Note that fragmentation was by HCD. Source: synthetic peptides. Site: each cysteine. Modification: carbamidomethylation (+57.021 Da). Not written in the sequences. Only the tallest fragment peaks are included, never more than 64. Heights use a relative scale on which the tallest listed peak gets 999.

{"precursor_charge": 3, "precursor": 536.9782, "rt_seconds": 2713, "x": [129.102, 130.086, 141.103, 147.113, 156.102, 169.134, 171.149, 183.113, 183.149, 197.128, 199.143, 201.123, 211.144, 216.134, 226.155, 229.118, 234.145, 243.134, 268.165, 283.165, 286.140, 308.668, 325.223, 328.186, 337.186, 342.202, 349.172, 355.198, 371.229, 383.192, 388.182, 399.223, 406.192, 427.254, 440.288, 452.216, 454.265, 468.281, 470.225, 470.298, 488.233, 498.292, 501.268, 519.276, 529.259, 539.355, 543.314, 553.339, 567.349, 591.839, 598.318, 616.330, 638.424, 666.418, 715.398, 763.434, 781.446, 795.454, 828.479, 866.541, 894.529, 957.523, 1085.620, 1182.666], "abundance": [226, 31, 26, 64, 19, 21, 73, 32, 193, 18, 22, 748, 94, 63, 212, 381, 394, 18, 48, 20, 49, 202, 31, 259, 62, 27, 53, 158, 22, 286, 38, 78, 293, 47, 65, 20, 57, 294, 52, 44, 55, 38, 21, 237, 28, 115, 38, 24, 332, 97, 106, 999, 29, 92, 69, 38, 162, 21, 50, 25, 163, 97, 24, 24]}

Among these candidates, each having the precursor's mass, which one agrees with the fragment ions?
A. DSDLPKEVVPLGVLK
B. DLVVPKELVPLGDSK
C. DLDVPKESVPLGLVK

DLVVPKELVPLGDSK, listed as B. Per candidate, the matched b and y ions number 1 for A, 19 for B and 2 for C.

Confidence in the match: very strong
Labelled peaks: 129.102 (y1-H2O), 130.086 (y1-NH3), 147.113 (y1), 169.134 (internal VP-CO), 171.149 (internal VV-CO), 183.149 (internal PL-CO), 197.128 (internal VP), 199.143 (internal VV), 201.123 (a2), 211.144 (internal PL), 216.134 (y2-H2O), 226.155 (internal PK), 229.118 (b2), 234.145 (y2), 243.134 (internal EL), 268.165 (internal PLG), 286.140 (internal LGD), 308.668 (y6++), 325.223 (internal VPK), 328.186 (b3), 337.186 (internal PKE-H2O), 342.202 (internal ELV), 349.172 (y3), 355.198 (internal PKE), 371.229 (internal KEL), 383.192 (internal PLGD), 388.182 (y4-H2O), 406.192 (y4), 427.254 (b4), 454.265 (internal VPKE), 468.281 (internal PKEL), 470.225 (internal PLGDS), 470.298 (internal KELV), 501.268 (y5-H2O), 519.276 (y5), 543.314 (y10++), 567.349 (internal PKELV), 591.839 (y11++), 598.318 (y6-H2O), 616.330 (y6), 715.398 (y7), 763.434 (b7-H2O), 781.446 (b7), 828.479 (y8), 894.529 (b8), 957.523 (y9), 1085.620 (y10), 1182.666 (y11)